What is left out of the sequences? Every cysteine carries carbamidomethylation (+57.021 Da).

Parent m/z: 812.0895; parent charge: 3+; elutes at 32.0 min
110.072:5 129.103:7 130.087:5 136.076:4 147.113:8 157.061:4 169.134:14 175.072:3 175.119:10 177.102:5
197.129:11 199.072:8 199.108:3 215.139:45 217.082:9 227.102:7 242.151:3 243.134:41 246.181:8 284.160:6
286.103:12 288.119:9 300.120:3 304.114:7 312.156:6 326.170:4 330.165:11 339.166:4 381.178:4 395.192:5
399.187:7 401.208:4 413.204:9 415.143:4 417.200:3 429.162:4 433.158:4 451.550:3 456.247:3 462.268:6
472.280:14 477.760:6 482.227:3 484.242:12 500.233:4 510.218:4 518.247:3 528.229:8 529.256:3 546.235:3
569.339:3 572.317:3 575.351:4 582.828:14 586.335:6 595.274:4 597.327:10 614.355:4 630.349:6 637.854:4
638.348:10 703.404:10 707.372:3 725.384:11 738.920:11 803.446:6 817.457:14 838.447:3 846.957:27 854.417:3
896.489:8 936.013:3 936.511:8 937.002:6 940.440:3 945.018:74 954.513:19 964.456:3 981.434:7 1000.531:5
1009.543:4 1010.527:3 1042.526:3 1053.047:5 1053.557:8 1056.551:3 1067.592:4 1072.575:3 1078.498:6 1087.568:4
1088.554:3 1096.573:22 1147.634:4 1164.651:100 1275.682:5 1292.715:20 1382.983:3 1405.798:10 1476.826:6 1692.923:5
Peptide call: LESSEPVSEALQPIHNQLSTVR, probability 99%
Modifications: none; Elemental formula: C104H172N30O37; Monoisotopic mass: 2433.2500 Da; Organism: Saccharomyces cerevisiae; Precursor neutral mass: 2433.247 Da
Fragment annotation:
175.119 y1+
462.268 y4+
575.351 y5+
703.404 y6+
817.457 y7+
954.513 y8+
477.760 y8++
1067.592 y9+
1164.651 y10+
582.828 y10++
1292.715 y11+
1405.798 y12+
1476.826 y13+
738.920 y13++
803.446 y14++
1692.923 y15+
846.957 y15++
896.489 y16++
945.018 y17++
1009.543 y18++
1053.047 y19++
1096.573 y20++
243.134 b2+
330.165 b3+
417.200 b4+
546.235 b5+
936.511 y8-H2O+
1147.634 y10-NH3+
1275.682 y11-NH3+
637.854 y11-H2O++
638.348 y11-NH3++
838.447 y15-NH3++
936.013 y17-H2O++
1000.531 y18-H2O++
1087.568 y20-H2O++
312.156 b3-H2O+
399.187 b4-H2O+
528.229 b5-H2O+
940.440 b9-H2O+
215.139 a2+
518.247 a5+
157.061 int. SS-H2O
169.134 int. PV-CO
175.072 int. SS
197.129 int. PV
199.072 int. ES-H2O
199.108 int. EP-CO
217.082 int. ES
227.102 int. EP
242.151 int. LQ
284.160 int. PVS
286.103 int. ESS-H2O
288.119 int. SEA
304.114 int. ESS
326.170 int. EPV
413.204 int. SEPV
433.158 int. ESSE
484.242 int. PVSEA
597.327 int. PVSEAL
110.072 H immonium
1053.557 y19++ isotope

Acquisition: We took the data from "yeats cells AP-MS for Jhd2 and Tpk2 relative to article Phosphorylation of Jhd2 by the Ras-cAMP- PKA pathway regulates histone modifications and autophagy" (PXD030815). Organism: Saccharomyces cerevisiae. The study asks how glucose availability, via the Ras-cAMP-PKA pathway, regulates histone H3K4 trimethylation through phosphorylation of the demethylase Jhd2 by the PKA subunit Tpk2. Affinity purification-mass spectrometry of tagged Jhd2 and Tpk2 from yeast was used to find interacting proteins and to map Jhd2 phosphorylation sites (S321, S340). Conditions of this sample: material: affinity-purified protein complexes from cell lysate; medium: YPD rich medium; time: grown to OD600 1.0; extract: anti-FLAG or IgG bead affinity purification, on-bead trypsin digest. Digestion of the proteins employed trypsin. The mass spectrometer used was Q Exactive HF, with HCD as the fragmentation method.